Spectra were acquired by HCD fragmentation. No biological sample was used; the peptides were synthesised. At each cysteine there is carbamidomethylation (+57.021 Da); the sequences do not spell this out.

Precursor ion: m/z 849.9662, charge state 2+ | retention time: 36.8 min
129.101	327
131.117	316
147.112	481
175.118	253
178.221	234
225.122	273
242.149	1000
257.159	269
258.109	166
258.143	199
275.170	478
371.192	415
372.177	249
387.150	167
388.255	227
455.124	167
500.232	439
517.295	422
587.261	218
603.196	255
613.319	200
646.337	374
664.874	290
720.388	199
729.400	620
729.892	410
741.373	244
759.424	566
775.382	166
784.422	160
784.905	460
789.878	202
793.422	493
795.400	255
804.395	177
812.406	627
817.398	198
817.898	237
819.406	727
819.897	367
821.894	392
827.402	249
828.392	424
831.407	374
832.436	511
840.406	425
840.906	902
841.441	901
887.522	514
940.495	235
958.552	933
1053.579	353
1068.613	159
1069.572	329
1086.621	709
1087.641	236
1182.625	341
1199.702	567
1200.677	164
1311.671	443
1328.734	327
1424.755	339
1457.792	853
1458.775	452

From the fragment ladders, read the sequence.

From precursor m/z 849.9662 and charge 2+, the neutral mass comes to 1697.918 Da.

y series, C-terminal residue first, counted from water plus a proton (19.018):
y1 147.112: +128.094 = K
y2 275.170: +128.058 = Q
y3 388.255: +113.085 = L/I
y4 517.295: +129.040 = E
y5 646.337: +129.042 = E
y6 759.424: +113.087 = L/I
y7 887.522: +128.098 = K
y8 958.552: +71.030 = A
y9 1086.621: +128.069 = Q
y10 1199.702: +113.081 = L/I
y11 1328.734: +129.032 = E
y12 1457.792: +129.058 = E
Gap between the last y ion and the whole peptide (MH+): 241.13 = a gap, perhaps L/I + Q

b series from the N-terminal end, starting value H+ (1.007):
b2 242.149: +241.142 = a gap, perhaps L/I + Q
b3 371.192: +129.043 = E
b4 500.232: +129.040 = E
b5 613.319: +113.087 = L/I
b6 741.373: +128.054 = Q
b7 812.406: +71.033 = A
b8 940.495: +128.089 = K
b9 1053.579: +113.084 = L/I
b10 1182.625: +129.046 = E
b11 1311.671: +129.046 = E
b12 1424.755: +113.084 = L/I
The whole peptide (MH+ - H2O) lies 256.16 above the last b ion, matching a gap, perhaps K + Q

What the steps support is [241.142]EELQAKLEELQK; they leave the rest open. L is written for L/I.

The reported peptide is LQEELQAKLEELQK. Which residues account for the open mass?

- LQ: calculated 241.143, observed 241.142
Whole peptide: calculated 1697.920 Da, measured 1697.918.

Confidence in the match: firm
Peak identities: {"y1": 147.11, "y2": 275.17, "y3": 388.26, "y4": 517.30, "y5": 646.34, "y6": 759.42, "y7": 887.52, "y8": 958.55, "y9": 1086.62, "y10": 1199.70, "y11": 1328.73, "y11²⁺": 664.87, "y12": 1457.79, "y12²⁺": 729.40, "y13²⁺": 793.42, "b2": 242.15, "b3": 371.19, "b4": 500.23, "b5": 613.32, "b6": 741.37, "b7": 812.41, "b8": 940.50, "b9": 1053.58, "b10": 1182.63, "b11": 1311.67, "b12": 1424.76, "y1-H2O": 129.10, "y2-H2O": 257.16, "y2-NH3": 258.14, "y9-H2O": 1068.61, "y9-NH3": 1069.57, "y12-H2O²⁺": 720.39, "y13-H2O²⁺": 784.42, "y13-NH3²⁺": 784.91, "b2-NH3": 225.12, "b7-NH3": 795.40, "p-NH3²⁺": 841.44, "int QE": 258.11, "int EEL": 372.18, "int QEE": 387.15}